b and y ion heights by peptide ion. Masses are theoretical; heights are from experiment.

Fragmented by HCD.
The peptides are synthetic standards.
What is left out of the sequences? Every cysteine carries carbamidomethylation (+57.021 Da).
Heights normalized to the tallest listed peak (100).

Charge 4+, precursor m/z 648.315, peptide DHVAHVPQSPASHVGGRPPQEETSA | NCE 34
    177.087	73 [y2]
    253.093	89 [b2]
    278.135	6 [y3]
    280.632	32 [b5++]
    330.167	17 [b6++]
    352.162	58 [b3]
    378.693	3 [b7++]
    423.199	51 [b4]
    442.722	9 [b8++]
    455.222	11 [b13+++]
    455.557	4 [y13+++]
    486.238	10 [b9++]
    488.244	3 [b14+++]
    507.252	3 [b15+++]
    534.765	2 [b10++]
    560.258	100 [b5]
    570.283	9 [b11++]
    578.292	3 [b17+++]
    610.643	3 [b18+++]
    613.799	9 [b12++]
    614.302	8 [y12++]
    642.994	4 [b19+++]
    644.645	5 [y19+++]
    659.326	79 [b6]
    682.329	15 [b13++]
    682.831	13 [y13++]
    685.680	2 [b20+++]
    723.354	6 [y21+++]
    728.695	2 [b21+++]
    731.863	7 [b14++]
    756.379	3 [b7]
    760.374	3 [b15++]
    771.709	16 [b22+++]
    805.391	15 [b23+++]
    810.392	12 [y16++]
    834.402	3 [b24+++]
    853.908	9 [y17++]
    858.384	10 [y8]
    884.437	4 [b8]
    966.464	16 [y19++]
    971.469	7 [b9]
    1071.506	4 [y10]
    1128.528	24 [y11]
    1226.591	3 [b12]
    1227.596	9 [y12]

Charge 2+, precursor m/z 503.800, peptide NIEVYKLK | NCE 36
    147.113	23 [y1]
    228.134	55 [b2]
    260.197	44 [y2]
    276.181	1 [y4++]
    357.177	28 [b3]
    388.292	46 [y3]
    390.237	1 [y6++]
    446.779	2 [y7++]
    456.245	3 [b4]
    551.355	59 [y4]
    650.424	51 [y5]
    779.466	100 [y6]
    860.488	1 [b7]
    892.550	4 [y7]

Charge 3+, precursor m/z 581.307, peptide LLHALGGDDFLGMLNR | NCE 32
    175.119	4 [y1]
    267.147	1 [y4++]
    289.162	5 [y2]
    352.200	2 [y6++]
    364.234	6 [b3]
    389.216	1 [b8++]
    402.246	11 [y3]
    435.271	9 [b4]
    446.730	7 [b9++]
    520.264	1 [b10++]
    533.286	11 [y4]
    548.355	7 [b5]
    590.308	100 [y5]
    605.377	3 [b6]
    662.398	2 [b7]
    703.392	21 [y6]
    777.425	3 [b8]
    850.460	2 [y7]
    892.452	28 [b9]
    965.487	1 [y8]
    1039.521	24 [b10]
    1152.605	1 [b11]
    1209.626	2 [b12]

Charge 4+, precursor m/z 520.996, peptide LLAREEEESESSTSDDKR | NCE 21
    152.111	1 [y2++]
    175.119	1 [y1]
    209.624	1 [y3++]
    227.175	12 [b2]
    292.182	1 [b5++]
    298.213	1 [b3]
    303.214	2 [y2]
    310.654	1 [y5++]
    356.703	1 [b6++]
    361.177	1 [y6++]
    371.167	2 [y10+++]
    404.693	1 [y7++]
    414.181	1 [y11+++]
    421.224	3 [b7++]
    448.209	5 [y8++]
    457.195	1 [y12+++]
    485.746	4 [b8++]
    529.262	1 [b9++]
    533.268	1 [y4]
    556.247	10 [y10++]
    593.783	1 [b10++]
    595.257	2 [y15+++]
    618.936	100 [y16+++]
    620.300	2 [y5]
    620.768	6 [y11++]
    637.299	1 [b11++]
    656.631	27 [y17+++]
    685.289	2 [y12++]
    712.399	1 [b6]
    721.348	1 [y6]
    808.380	1 [y7]
    841.441	1 [b7]
    889.882	1 [b16++]
    895.412	1 [y8]
    970.484	1 [b8]
    1057.516	1 [b9]

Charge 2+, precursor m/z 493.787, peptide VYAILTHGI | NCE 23
    132.102	1 [y1]
    189.123	1 [y2]
    263.139	45 [b2]
    326.182	8 [y3]
    327.203	1 [y6++]
    334.176	23 [b3]
    362.721	1 [y7++]
    427.230	11 [y4]
    428.240	2 [b8++]
    444.253	6 [y8++]
    447.260	6 [b4]
    540.314	26 [y5]
    560.344	1 [b5]
    653.398	26 [y6]
    724.435	100 [y7]
    887.499	19 [y8]

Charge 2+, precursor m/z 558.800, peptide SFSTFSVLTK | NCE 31
    147.113	9 [y1]
    235.108	40 [b2]
    248.160	15 [y2]
    322.140	6 [b3]
    347.710	1 [y6++]
    361.245	28 [y3]
    398.234	1 [y7++]
    423.187	4 [b4]
    460.313	7 [y4]
    515.284	1 [y9++]
    547.345	20 [y5]
    570.256	1 [b5]
    657.288	1 [b6]
    694.413	25 [y6]
    795.461	22 [y7]
    869.440	1 [b8]
    882.493	100 [y8]
    1029.562	1 [y9]

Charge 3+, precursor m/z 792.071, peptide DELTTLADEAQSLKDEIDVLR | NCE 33
    175.119	7 [y1]
    245.077	100 [b2]
    288.203	4 [y2]
    358.161	23 [b3]
    387.271	18 [y3]
    459.209	12 [b4]
    494.277	2 [y8++]
    502.298	5 [y4]
    550.819	1 [y9++]
    560.256	1 [b5]
    594.335	3 [y10++]
    615.382	5 [y5]
    658.364	4 [y11++]
    673.340	1 [b6]
    693.883	10 [y12++]
    744.425	7 [y6]
    758.404	14 [y13++]
    815.918	22 [y14++]
    851.436	54 [y15++]
    859.452	15 [y7]
    907.978	29 [y16++]
    958.502	35 [y17++]
    987.547	12 [y8]
    1009.026	32 [y18++]
    1065.568	7 [y19++]
    1100.631	6 [y9]
    1187.663	11 [y10]
    1315.722	5 [y11]
    1386.759	4 [y12]
    1515.801	2 [y13]
    1630.828	2 [y14]
    1701.865	1 [y15]

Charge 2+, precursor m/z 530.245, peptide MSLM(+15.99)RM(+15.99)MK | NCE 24
    147.113	100 [y1]
    219.080	71 [b2]
    421.208	91 [y6++]
    464.724	93 [y7++]
    728.325	35 [y5]
    841.409	31 [y6]
    913.376	89 [b7]
    928.441	40 [y7]

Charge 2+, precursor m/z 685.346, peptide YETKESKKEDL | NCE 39
    132.102	22 [y1]
    247.129	23 [y2]
    293.113	100 [b2]
    394.161	16 [b3]
    488.769	17 [y8++]
    504.266	43 [y4]
    539.293	27 [y9++]
    619.799	12 [b10++]
    632.361	29 [y5]
    651.298	24 [b5]
    719.393	43 [y6]
    848.436	34 [y7]
    976.531	20 [y8]
    1077.579	29 [y9]

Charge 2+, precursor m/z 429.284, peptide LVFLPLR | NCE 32
    175.119	10 [y1]
    213.160	17 [b2]
    288.203	1 [y2]
    360.228	3 [b3]
    385.256	28 [y3]
    498.340	15 [y4]
    645.408	100 [y5]
    744.477	11 [y6]

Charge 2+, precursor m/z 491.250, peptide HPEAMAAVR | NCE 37
    175.119	41 [y1]
    235.119	48 [b2]
    274.187	3 [y2]
    345.224	4 [y3]
    364.162	1 [b3]
    416.262	14 [y4]
    422.721	9 [y8++]
    435.199	1 [b4]
    547.302	19 [y5]
    566.239	1 [b5]
    618.339	86 [y6]
    637.276	1 [b6]
    708.313	2 [b7]
    747.382	61 [y7]
    807.382	1 [b8]
    844.435	100 [y8]

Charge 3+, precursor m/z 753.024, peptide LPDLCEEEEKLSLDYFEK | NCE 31
    147.113	31 [y1]
    211.144	17 [b2]
    276.155	29 [y2]
    326.171	50 [b3]
    423.224	34 [y3]
    439.255	7 [b4]
    571.808	12 [y9++]
    586.287	49 [y4]
    599.286	5 [b5]
    622.279	10 [b10++]
    636.330	7 [y10++]
    678.821	3 [b11++]
    700.851	2 [y11++]
    701.314	29 [y5]
    722.337	4 [b12++]
    728.328	8 [b6]
    765.372	12 [y12++]
    814.398	23 [y6]
    829.893	14 [y13++]
    836.393	10 [b14++]
    857.371	7 [b7]
    901.430	100 [y7]
    909.909	43 [y14++]
    917.924	2 [b15++]
    966.451	49 [y15++]
    986.414	11 [b8]
    991.459	3 [b16++]
    1014.514	62 [y8]
    1023.964	70 [y16++]
    1072.491	46 [y17++]
    1115.456	12 [b9]
    1142.609	15 [y9]
    1243.551	7 [b10]
    1271.652	8 [y10]
    1400.694	6 [y11]
    1529.737	7 [y12]
    1658.780	5 [y13]
    1818.810	2 [y14]

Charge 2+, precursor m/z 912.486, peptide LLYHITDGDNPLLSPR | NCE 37
    175.119	14 [y1]
    227.175	22 [b2]
    272.172	20 [y2]
    359.204	14 [y3]
    472.288	6 [y4]
    527.298	28 [b4]
    640.382	8 [b5]
    682.425	23 [y6]
    717.870	6 [y13++]
    796.468	76 [y7]
    911.495	4 [y8]
    968.516	58 [y9]
    1083.543	26 [y10]
    1142.548	4 [b10]
    1184.591	100 [y11]
    1297.675	65 [y12]
    1434.734	16 [y13]
    1597.797	7 [y14]